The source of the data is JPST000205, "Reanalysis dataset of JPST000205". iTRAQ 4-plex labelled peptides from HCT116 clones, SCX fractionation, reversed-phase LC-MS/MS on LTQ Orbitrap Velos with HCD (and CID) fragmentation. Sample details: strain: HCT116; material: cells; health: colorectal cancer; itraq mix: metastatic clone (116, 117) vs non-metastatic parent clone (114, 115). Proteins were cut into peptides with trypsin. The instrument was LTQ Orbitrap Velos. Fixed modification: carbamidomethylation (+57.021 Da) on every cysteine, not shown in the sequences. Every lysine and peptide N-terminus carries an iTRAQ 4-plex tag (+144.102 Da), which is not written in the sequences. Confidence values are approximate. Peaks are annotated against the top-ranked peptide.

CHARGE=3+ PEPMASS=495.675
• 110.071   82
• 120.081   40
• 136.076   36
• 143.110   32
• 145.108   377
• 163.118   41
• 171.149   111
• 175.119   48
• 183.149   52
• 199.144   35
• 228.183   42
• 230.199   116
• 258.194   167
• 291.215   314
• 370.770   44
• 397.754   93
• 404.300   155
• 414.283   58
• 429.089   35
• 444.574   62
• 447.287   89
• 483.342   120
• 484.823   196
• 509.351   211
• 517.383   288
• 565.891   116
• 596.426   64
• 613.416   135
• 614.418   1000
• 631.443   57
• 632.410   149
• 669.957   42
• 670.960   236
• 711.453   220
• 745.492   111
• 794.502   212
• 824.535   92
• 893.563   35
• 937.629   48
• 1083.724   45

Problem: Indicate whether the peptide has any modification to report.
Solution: Negative.

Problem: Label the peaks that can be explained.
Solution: 291.215 y1; 404.300 y2; 517.383 y3; 632.410 y4; 745.492 y5; 509.351 y6++; 565.891 y7++; 614.418 y8++; 258.194 b1; 370.770 b4++; 484.823 b6++; 230.199 a1; 483.342 internal-PLK; 596.426 internal-PLKI; 711.453 internal-PLKID; 824.535 internal-PLKIDI; 145.108 cleaved tag

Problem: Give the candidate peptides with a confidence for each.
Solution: LPLKIDIIK [firm, 99%]